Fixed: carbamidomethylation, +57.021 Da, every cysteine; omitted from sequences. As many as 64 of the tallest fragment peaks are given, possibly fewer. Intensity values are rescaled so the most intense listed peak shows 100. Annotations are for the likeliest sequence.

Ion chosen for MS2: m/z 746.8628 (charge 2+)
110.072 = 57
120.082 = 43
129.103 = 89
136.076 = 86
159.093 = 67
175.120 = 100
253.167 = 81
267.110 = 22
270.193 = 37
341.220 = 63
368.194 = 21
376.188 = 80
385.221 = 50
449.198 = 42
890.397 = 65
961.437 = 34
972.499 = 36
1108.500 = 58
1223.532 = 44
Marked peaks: y1+ +R 175.120, y7+ 890.397, y8+ +A 961.437, y9+ +F 1108.500, y10+ +D 1223.532, b2+ +LR 270.193, b3+ +D 385.221, b9+ 972.499, b2-NH3+ 253.167, b3-NH3+ 368.194, immonium F 120.082, immonium W 159.093
Candidate sequences:
* LRDFAGSPQCWR [0.99]
Chemical formula: C65H97N21O18S
Calculated mass: 1491.7041 Da
Error: +4.6 ppm
Share of listed intensity explained: 59%
Backbone bonds with an ion: 6 of 11
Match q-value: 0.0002
Observed mass: 1491.711 Da
Order not fixed by the main ion series: L1-R2, G6-Q9, C10-W11

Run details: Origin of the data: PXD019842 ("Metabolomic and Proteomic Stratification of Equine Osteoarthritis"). Taxonomy: Equus caballus. Cleaved with trypsin. These spectra were measured on Q Exactive.